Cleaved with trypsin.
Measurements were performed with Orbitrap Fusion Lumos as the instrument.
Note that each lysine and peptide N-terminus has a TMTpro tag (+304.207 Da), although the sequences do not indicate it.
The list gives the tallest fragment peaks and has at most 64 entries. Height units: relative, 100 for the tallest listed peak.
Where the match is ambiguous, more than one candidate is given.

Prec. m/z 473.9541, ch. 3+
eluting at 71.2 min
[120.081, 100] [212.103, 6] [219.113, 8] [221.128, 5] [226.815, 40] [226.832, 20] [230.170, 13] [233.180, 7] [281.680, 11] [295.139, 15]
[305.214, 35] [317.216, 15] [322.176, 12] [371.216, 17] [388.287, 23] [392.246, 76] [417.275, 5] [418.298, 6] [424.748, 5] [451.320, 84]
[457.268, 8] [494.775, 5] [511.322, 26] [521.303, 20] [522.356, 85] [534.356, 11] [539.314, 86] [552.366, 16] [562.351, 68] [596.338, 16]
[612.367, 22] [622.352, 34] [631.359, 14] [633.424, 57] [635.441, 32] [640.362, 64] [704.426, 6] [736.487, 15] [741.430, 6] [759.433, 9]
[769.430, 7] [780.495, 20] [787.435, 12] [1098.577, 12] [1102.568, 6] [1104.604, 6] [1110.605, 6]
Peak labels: y1 = 451.320, y2 = 534.356, y3 = 633.424, y3^2+ = 317.216, y4 = 780.495, b1 = 392.246, b2 = 539.314, b3 = 640.362, b4 = 787.435, b2-H2O = 521.303, b3-H2O = 622.352, a2 = 511.322, a3 = 612.367, a4 = 759.433, imm(F) = 120.081, intact tag = 305.214
Proposed peptide: SFTFVT(-18.01)K
Confidence: 0.50
Precursor neutral mass: 1418.840 Da